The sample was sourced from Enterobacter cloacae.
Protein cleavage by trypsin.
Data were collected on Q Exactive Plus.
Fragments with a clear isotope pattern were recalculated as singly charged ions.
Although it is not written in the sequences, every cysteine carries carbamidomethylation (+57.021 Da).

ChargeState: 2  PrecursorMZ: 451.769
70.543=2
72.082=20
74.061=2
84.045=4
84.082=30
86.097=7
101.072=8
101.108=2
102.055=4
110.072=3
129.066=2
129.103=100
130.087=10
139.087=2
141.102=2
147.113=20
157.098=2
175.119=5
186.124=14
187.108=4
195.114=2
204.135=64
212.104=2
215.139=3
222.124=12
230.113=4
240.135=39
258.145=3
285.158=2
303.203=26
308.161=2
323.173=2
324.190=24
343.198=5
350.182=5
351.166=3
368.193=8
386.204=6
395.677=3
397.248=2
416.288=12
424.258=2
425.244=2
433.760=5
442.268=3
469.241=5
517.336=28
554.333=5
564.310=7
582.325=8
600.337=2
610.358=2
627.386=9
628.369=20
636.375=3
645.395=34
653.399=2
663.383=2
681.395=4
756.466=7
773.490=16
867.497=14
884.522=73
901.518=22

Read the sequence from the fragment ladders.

Precursor: m/z 451.769; charge: 2+; neutral mass: 901.523 Da.

y ladder, read from the C-terminal end, beginning with water plus a proton (19.018):
y1 147.113: +128.095 = K
y2 204.135: +57.022 = G
y3 303.203: +99.068 = V
y4 416.288: +113.085 = L/I
y5 517.336: +101.048 = T
y6 645.395: +128.059 = Q
y7 773.490: +128.095 = K
Subtract the last y ion from the whole peptide (MH+): 129.04 = E

Beginning at a proton (1.007), read the b ions from the N-terminus:
b2 258.145: +257.138 = possibly E + K, or R + T (order not shown)
b3 386.204: +128.059 = Q
b5 600.337: +214.133 = possibly L/I + T (order not shown)
Gap from the last b ion to MH+ - H2O: 284.18 = possibly K + R (order not shown)

Result: EKQTLVGK, 901.523 Da (calculated). Telling L from I takes more than these masses.

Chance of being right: 99%
Peak labels:
| m/z | ion |
|---|---|
| 147.11 | y1 |
| 204.14 | y2 |
| 303.20 | y3 |
| 416.29 | y4 |
| 517.34 | y5 |
| 645.40 | y6 |
| 773.49 | y7 |
| 258.15 | b2 |
| 386.20 | b3 |
| 600.34 | b5 |
| 129.10 | y1-H2O |
| 130.09 | y1-NH3 |
| 186.12 | y2-H2O |
| 187.11 | y2-NH3 |
| 627.39 | y6-H2O |
| 628.37 | y6-NH3 |
| 756.47 | y7-NH3 |
| 240.14 | b2-H2O |
| 368.19 | b3-H2O |
| 469.24 | b4-H2O |
| 582.33 | b5-H2O |
| 681.40 | b6-H2O |
| 102.06 | a1 |
| 157.10 | int VG |
| 212.10 | int QT-H2O |
| 215.14 | int TL |
| 230.11 | int QT |
| 343.20 | int QTL |
| 442.27 | int QTLV |
| 72.08 | Imm-V |
| 74.06 | Imm-T |
| 84.05 | Imm-E-H2O |
| 84.08 | Imm-K-NH3 |
| 86.10 | Imm-L/I |
| 101.07 | Imm-Q |
| 101.11 | Imm-K |